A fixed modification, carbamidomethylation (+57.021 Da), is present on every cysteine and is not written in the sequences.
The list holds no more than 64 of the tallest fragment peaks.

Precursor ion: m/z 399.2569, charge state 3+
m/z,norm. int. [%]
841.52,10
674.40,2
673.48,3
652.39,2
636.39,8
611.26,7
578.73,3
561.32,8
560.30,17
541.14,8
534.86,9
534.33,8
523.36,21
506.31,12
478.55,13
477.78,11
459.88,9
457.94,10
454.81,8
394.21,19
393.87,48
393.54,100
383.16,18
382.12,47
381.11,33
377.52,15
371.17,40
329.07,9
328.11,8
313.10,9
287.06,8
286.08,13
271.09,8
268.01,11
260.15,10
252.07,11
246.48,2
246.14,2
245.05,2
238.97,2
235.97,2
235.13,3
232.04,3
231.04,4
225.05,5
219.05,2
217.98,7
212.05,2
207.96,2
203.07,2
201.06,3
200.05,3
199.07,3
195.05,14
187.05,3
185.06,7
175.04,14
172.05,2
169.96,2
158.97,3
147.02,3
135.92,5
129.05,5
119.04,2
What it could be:
  KLLPALYHLK [very high, 99%]
Mods: none | Precursor mass error: +0.0 ppm | Stretches of unproven order: P4-A5, Y7-H8
Identified fragments:
129.05: y1-18
135.92: immonium Y
147.02: y1
260.15: y2
313.10: b8^3
393.54: precursor-18^3
459.88: b8-18^2
477.78: y8^2
523.36: b5
534.33: y9^2
560.30: y4
561.32: y4 M+1
636.39: b6
673.48: y5
841.52: y7

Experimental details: The analysed material came from Acidithiobacillus caldus. Part of a biomining project studying planktonic and mineral-attached (biofilm) cells of acidophilic bacteria during chalcopyrite bioleaching, alone or in combinations and inoculation orders. This dataset holds proteomes of planktonic Acidithiobacillus caldus cells. Recorded for this sample: material: planktonic cells. The sample was digested using trypsin. Instrument: LTQ Orbitrap Elite. Fragments were measured at unit resolution, so match them within 0.5 m/z.